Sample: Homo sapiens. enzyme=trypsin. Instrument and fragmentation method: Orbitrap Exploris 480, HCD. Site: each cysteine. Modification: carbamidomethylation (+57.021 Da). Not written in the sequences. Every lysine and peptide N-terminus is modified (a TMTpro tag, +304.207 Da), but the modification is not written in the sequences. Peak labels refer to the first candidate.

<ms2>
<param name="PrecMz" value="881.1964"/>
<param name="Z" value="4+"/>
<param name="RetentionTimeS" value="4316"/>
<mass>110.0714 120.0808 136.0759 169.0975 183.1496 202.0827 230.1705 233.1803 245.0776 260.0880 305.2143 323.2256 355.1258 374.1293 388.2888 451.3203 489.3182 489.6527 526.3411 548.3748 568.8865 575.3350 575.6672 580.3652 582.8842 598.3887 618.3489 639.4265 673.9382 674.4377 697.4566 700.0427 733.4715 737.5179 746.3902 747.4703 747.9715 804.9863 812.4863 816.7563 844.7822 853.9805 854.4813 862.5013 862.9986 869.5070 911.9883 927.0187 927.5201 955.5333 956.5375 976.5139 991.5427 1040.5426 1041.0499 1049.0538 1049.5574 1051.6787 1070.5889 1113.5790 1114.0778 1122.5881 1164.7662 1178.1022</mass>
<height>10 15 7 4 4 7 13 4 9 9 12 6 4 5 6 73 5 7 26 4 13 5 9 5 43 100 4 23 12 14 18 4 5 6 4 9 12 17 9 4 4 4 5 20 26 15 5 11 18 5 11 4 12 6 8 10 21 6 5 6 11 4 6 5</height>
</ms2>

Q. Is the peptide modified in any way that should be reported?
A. Yes. To report: phosphorylation on S7.

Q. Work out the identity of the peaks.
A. y1 +K (451.32), y2 +F (598.39), y3 +V (697.46), y4 +D (812.49), y5 +G (869.51), y6 +S (956.54), y7 +N (1070.59), b1 +K (737.52), b4 +VTN (1051.68), b4^2 (526.34), b5 +I (1164.77), b5^2 (582.88), b6^2 +I (639.43), b9^2 +S[Phospho]FD (853.98), b7-H3PO4^2 (673.94), b8-H3PO4^2 (747.47), b9-H3PO4^2 (804.99), b10-H3PO4^2 (862.50), b11-H3PO4^2 (927.02), b12-H3PO4^2 (991.54), b13-H3PO4^2 (1049.05), b14-H3PO4^2 (1113.58), int(NS) (202.08), int(DE) (245.08), int(SGD) (260.09), int(NSGD) (374.13), Imm-F (120.08), cleaved tag (305.21), b7-H3PO4^2 isotope (674.44), b8-H3PO4^2 isotope (747.97), b9^2 isotope (854.48), b10-H3PO4^2 isotope (863.00), b11-H3PO4^2 isotope (927.52), b13-H3PO4^2 isotope (1049.56), b14-H3PO4^2 isotope (1114.08)

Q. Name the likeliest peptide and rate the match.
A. KVTNIIS[Phospho]FDDEEDEQNSGDVFK
How sure: very high

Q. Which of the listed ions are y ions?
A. y1, y2, y3, y4, y5, y6 and y7.

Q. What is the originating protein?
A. Sorting nexin-29 (SNX29, Q8TEQ0), residues 262 to 283.

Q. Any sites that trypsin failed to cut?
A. 1 in total, after K1.

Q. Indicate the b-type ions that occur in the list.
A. b1, b4, b5, b6 and b9.